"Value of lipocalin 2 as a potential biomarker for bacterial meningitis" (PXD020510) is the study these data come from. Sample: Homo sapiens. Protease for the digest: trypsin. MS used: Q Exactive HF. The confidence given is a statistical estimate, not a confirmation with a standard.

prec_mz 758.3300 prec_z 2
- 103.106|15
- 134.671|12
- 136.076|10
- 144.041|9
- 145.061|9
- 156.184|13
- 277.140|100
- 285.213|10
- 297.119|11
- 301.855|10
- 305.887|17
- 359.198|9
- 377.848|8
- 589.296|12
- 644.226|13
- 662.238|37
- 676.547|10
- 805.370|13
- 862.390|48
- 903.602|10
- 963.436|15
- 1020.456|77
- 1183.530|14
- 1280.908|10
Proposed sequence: GSTSYGTGSETESPR
Probability: 99%
Competing matches: none
Modified residues: none | Formula: C60H94N18O28 | Matched intensity: 42% | Backbone bonds with an ion: 8 of 14 | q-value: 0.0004 | Neutral mass: 1514.645 Da | Cleavage: one end was not made by the enzyme | Stretches of unproven order: G1-S2, T3-S4, S9-E10, T11-E12, S13-R15
Peak labels:
| m/z | ion |
|---|---|
| 136.076 | Imm-Y |
| 145.061 | b2 |
| 359.198 | y3 |
| 589.296 | y5 |
| 805.370 | y7 |
| 862.390 | y8 |
| 963.436 | y9 |
| 1020.456 | y10 |
| 1183.530 | y11 |